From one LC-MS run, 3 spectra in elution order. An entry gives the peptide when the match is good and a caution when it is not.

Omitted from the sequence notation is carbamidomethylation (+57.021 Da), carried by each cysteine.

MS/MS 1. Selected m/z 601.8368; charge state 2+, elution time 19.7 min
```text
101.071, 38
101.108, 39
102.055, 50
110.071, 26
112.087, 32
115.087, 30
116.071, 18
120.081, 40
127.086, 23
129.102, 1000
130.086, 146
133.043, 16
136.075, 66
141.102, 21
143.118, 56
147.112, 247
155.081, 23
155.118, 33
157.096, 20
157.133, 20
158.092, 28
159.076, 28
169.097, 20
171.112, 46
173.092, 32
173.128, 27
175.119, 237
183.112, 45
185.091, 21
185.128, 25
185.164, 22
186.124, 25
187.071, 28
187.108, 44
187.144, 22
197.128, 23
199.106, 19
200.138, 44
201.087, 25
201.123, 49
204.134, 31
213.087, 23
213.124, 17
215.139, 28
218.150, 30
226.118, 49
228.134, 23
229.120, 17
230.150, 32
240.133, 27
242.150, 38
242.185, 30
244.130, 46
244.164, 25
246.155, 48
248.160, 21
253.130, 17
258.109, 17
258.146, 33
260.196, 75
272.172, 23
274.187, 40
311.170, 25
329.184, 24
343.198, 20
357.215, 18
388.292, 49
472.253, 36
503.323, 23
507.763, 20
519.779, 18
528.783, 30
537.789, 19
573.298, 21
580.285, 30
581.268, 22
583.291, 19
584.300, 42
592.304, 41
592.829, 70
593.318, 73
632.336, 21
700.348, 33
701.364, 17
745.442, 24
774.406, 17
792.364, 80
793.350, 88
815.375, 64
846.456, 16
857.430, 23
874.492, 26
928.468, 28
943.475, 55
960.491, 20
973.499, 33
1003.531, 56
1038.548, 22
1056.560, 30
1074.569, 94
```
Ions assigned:
  129.102 y1-H2O
  147.112 y1
  130.086 y1-NH3
  593.318 p-NH3^2+
  592.829 p-H2O^2+
  815.375 b7
  102.055 imm. E
  388.292 y3
  101.108 imm. K
  700.348 b6
  1056.560 b9
  528.783 b9^2+
  215.139 b2
  928.468 b8
  874.492 y7
  311.170 b3-H2O
  329.184 b3
  745.442 y6
  503.323 y4
  197.128 b2-H2O
  1038.548 b9-H2O
  187.144 a2
  519.779 b9-H2O^2+
  357.215 int N(deam)LK
First choice: LTNELQ(deam)N(deam)LKK (98%)
Calculated mass: 1201.6554 Da
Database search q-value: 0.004

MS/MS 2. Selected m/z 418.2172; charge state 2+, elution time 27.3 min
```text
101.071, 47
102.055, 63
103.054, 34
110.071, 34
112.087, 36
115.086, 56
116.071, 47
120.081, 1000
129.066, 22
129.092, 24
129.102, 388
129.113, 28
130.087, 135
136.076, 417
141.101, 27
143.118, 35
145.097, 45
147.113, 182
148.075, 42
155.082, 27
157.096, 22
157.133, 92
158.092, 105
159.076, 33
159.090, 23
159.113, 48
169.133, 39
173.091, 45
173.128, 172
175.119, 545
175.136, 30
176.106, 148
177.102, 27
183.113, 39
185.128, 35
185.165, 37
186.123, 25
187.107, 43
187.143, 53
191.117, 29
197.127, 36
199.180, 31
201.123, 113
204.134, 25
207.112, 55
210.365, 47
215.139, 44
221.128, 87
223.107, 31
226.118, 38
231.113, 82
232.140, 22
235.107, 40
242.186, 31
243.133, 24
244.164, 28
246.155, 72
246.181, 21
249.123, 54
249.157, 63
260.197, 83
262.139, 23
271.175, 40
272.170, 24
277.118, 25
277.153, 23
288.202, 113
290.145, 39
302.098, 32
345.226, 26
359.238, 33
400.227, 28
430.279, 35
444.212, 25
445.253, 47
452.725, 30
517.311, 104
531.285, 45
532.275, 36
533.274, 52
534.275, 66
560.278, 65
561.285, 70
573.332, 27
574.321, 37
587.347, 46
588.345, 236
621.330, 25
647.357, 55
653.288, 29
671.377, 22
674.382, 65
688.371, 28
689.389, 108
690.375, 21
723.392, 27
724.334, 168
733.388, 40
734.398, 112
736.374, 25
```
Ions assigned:
  120.081 imm. F
  175.119 y1
  288.202 y2
  158.092 y1-NH3
  271.175 y2-NH3
  235.107 a2
  112.087 imm. R-NH3
  129.113 imm. R
  688.371 y6
  573.332 y5
  345.226 y3
First choice: FN(deam)N(deam)LGLR (50%); or TLM(ox)DALR (15%)

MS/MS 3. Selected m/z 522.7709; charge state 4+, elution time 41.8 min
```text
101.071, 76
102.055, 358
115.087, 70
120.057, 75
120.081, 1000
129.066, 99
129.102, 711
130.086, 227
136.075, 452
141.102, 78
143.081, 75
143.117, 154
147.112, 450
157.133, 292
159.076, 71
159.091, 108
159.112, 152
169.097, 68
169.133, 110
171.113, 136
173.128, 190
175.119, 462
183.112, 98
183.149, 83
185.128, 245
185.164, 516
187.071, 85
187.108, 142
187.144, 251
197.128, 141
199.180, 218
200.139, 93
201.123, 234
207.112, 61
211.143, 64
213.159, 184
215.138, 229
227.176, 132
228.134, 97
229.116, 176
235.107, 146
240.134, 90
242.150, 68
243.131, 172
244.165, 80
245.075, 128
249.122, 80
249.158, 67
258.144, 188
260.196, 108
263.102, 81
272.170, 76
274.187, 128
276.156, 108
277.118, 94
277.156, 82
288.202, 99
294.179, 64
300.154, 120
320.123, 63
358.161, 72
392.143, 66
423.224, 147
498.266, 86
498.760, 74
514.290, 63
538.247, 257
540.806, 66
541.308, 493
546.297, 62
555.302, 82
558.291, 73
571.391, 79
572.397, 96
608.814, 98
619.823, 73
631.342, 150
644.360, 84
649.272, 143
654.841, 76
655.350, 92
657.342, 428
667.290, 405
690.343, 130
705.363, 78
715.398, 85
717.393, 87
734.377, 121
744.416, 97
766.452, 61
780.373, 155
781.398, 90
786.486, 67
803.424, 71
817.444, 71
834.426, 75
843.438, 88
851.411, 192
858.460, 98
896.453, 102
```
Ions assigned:
  120.081 imm. F
  129.102 y1-H2O
  185.164 a2
  541.308 b5
  147.112 y1
  667.290 y5
  102.055 imm. E
  538.247 y4
  130.086 y1-NH3
  851.411 y7
  258.144 y2-H2O
  213.159 b2
  780.373 y6
  423.224 y3
  649.272 y5-H2O
  276.156 y2
  498.266 b9^2+
  654.841 b12^2+
  358.161 int N(deam)LE
  392.143 int EDF
  546.297 b10-NH3^2+
  766.452 b7
First choice: LVGRDPKNN(deam)LEALEDFEK (55%); or LVGRDPKN(deam)NLEALEDFEK (40%)

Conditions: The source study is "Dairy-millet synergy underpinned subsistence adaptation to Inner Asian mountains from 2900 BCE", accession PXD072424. The sample under study is from Homo sapiens. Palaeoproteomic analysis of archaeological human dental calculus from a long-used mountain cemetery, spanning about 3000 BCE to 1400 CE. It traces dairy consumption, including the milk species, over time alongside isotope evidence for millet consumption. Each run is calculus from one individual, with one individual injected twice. The sample: material: dental calculus; extract: EDTA demineralization, FASP tryptic digest. Proteins were proteolysed with trypsin. Spectrometer: Q Exactive HF.